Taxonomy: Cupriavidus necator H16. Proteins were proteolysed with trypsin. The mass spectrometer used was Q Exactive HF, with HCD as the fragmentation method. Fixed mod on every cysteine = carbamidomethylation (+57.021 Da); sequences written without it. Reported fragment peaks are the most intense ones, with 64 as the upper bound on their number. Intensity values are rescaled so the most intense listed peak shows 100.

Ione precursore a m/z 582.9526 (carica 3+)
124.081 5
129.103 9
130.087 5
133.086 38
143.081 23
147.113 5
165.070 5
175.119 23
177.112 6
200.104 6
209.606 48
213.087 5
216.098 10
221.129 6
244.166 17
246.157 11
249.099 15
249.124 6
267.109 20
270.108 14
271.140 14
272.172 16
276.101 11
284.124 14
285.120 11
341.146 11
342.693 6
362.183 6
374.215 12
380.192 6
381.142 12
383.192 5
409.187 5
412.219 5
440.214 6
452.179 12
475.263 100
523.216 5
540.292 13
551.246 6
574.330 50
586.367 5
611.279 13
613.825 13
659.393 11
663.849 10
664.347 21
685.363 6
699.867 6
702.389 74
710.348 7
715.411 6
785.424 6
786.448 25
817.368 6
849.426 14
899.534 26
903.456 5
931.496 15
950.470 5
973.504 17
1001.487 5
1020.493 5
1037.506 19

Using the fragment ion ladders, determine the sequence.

The precursor is at m/z 582.9526, its charge is 3+, and its neutral mass is 1745.836 Da.

For the y series, read from the C-terminus and start from water plus a proton (19.018):
y1 175.119: +156.101 = R
y2 246.157: +71.038 = A
y3 374.215: +128.058 = Q
y4 475.263: +101.048 = T
y5 574.330: +99.067 = V
y6 702.389: +128.059 = Q
y7 849.426: +147.037 = M(+15.99)
y8 950.470: +101.044 = T
y9 1037.506: +87.036 = S
Remainder from the last y ion to MH+: 709.34 = an unassigned stretch

b-ion series, N-terminus onward, starting at 1.007 (a proton):
b2 143.081: +142.074 = a gap consistent with A + A
b3 271.140: +128.059 = Q
b(n) 611.279: +340.139 = an unassigned stretch
b(n) 710.348: +99.069 = V

Combined: [142.074 Da]Q[340.139 Da]VSTM(ox)QVTQAR. These steps give only the mass of each gap.

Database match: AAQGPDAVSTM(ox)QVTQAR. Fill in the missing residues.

AA accounts for the 142.074 gap (calc. 142.074).
GPDA accounts for the 340.139 gap (calc. 340.138).
Its calculated mass is 1745.837 Da, and the precursor gives 1745.836.

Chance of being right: 99%
Peak labels: 143.081 b(2); 175.119 y(1); 200.104 internal AQ; 213.087 internal PD; 246.157 y(2); 270.108 internal GPD; 271.140 b(3); 276.101 internal M(ox)Q; 284.124 internal PDA; 341.146 internal GPDA; 342.693 y(6)-H2O²⁺; 374.215 y(3); 383.192 internal PDAV; 475.263 y(4); 523.216 b(6)-NH3; 574.330 y(5); 611.279 b(7); 685.363 y(6)-NH3; 702.389 y(6); 710.348 b(8); 785.424 y(7)-CH4SO; 849.426 y(7); 950.470 y(8); 973.504 y(9)-CH4SO; 1037.506 y(9)